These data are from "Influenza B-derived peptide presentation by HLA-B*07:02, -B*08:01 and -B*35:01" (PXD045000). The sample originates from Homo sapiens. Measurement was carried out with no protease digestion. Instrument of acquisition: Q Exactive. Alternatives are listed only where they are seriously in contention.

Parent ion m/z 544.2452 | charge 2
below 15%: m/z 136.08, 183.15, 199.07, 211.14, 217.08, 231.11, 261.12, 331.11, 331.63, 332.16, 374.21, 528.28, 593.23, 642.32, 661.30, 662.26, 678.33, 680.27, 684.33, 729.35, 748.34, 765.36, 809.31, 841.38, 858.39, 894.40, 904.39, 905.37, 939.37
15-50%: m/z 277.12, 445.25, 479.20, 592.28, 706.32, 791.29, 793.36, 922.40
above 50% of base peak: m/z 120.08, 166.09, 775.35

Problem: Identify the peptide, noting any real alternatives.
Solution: LPYAM[Oxidation]NSEF
ID confidence: 0.98
Runners-up: -

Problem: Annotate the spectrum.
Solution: 166.09 = y1, 211.14 = b2, 374.21 = b3, 445.25 = b4, 592.28 = b5, 706.32 = b6, 793.36 = b7, 922.40 = b8, 277.12 = y2-H2O, 642.32 = b6-CH4SO, 775.35 = b7-H2O, 904.39 = b8-H2O, 905.37 = b8-NH3, 183.15 = a2, 678.33 = a6, 765.36 = a7, 894.40 = a8, 199.07 = internal SE-H2O, 217.08 = internal SE, 261.12 = internal PY, 332.16 = internal PYA, 479.20 = internal PYAM[Oxidation], 680.27 = internal PYAM[Oxidation]NS, 136.08 = Y immonium

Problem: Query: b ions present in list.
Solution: b2, b3, b4, b5, b6, b7 and b8.

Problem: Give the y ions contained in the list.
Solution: y1.